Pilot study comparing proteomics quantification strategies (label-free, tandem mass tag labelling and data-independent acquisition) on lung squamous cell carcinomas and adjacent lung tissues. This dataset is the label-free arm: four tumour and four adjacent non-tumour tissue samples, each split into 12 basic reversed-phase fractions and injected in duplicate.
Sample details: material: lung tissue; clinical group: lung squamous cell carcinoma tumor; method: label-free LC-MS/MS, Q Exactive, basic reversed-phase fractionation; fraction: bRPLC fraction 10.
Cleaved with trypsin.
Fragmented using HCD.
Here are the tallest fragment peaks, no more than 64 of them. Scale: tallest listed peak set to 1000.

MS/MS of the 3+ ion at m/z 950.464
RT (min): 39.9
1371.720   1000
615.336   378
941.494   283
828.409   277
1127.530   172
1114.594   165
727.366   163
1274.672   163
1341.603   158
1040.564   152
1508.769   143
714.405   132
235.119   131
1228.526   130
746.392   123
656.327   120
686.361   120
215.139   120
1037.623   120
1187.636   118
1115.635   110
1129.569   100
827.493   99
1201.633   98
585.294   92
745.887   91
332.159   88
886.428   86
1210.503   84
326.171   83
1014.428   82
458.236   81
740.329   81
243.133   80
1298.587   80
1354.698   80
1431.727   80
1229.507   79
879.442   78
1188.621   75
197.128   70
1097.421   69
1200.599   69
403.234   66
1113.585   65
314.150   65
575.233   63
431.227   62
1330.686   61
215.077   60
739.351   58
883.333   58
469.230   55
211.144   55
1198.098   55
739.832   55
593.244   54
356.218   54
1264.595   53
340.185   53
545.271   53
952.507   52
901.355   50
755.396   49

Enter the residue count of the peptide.
Length: 26 residues.

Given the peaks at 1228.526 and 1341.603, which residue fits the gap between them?
Measured gap 113.077 versus residue mass 113.084: a match to leucine or isoleucine (L/I).

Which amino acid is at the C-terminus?
R, arginine.

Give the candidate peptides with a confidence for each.
[+43.0058]-GNPGSHFC[+57.0215]GGTLIHPSFVLTAAHC[+57.0215]LR [99%]

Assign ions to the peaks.
int TL-H2O = 197.128, b2 = 215.077, int TL = 215.139, int HP = 235.119, int PSF-H2O = 314.150, int PSF = 332.159, int PSFV = 431.227, b6-H2O = 575.233, y4 = 585.294, b6 = 593.244, y5 = 656.327, y12++ = 686.361, y6 = 727.366, b14++ = 739.832, b14++ isotope = 740.329, y13-H2O++ = 745.887, y13-NH3++ = 746.392, y7 = 828.409, y8 = 941.494, y9 = 1040.564, b11-H2O = 1097.421, y10 = 1187.636, b12-H2O = 1210.503, b12 = 1228.526, y11 = 1274.672, b13 = 1341.603, y12-NH3 = 1354.698, y12 = 1371.720, y13 = 1508.769

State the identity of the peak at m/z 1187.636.
mz=1187.636; ion=y10; description=the last 10 residues (FVLTAAHCLR), charge 1+

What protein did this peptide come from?
Myeloblastin (PRTN3, P24158), residues 49 to 74.